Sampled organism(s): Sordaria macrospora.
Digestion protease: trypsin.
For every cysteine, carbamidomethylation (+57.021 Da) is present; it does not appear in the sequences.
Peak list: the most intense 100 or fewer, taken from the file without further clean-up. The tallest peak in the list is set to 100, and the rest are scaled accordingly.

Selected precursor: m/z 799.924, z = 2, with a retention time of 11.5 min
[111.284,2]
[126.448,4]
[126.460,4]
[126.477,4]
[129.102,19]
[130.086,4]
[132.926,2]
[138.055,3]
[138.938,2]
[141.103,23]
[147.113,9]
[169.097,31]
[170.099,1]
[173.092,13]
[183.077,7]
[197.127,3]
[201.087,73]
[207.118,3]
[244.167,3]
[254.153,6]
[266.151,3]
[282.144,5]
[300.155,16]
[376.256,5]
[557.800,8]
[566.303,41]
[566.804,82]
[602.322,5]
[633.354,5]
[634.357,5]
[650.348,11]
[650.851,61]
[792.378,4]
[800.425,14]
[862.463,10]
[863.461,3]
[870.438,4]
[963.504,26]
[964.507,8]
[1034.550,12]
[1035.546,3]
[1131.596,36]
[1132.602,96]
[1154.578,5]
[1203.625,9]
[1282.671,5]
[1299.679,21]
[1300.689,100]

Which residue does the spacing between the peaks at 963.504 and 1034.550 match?
Peak-to-peak difference 71.046; matches alanine (A), residue mass 71.037.

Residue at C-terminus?
Residue: lysine (K).

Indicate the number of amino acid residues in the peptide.
16 residues.

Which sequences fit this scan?
EAVPAPATTQAGETKK
Confidence in the match: 0.99
Competing matches: nothing close

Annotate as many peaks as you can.
147.113 [y1], 376.256 [y3], 633.354 [y6], 862.463 [y8], 963.504 [y9], 1034.550 [y10], 1131.596 [y11], 566.303 [y11^2+], 1299.679 [y13], 650.348 [y13^2+], 201.087 [b2], 300.155 [b3], 129.102 [y1-H2O], 130.086 [y1-NH3], 1282.671 [y13-NH3], 183.077 [b2-H2O], 282.144 [b3-H2O], 173.092 [a2], 266.151 [internal PAP], 634.357 [y6 iso1], 863.461 [y8 iso1], 964.507 [y9 iso1], 1035.546 [y10 iso1]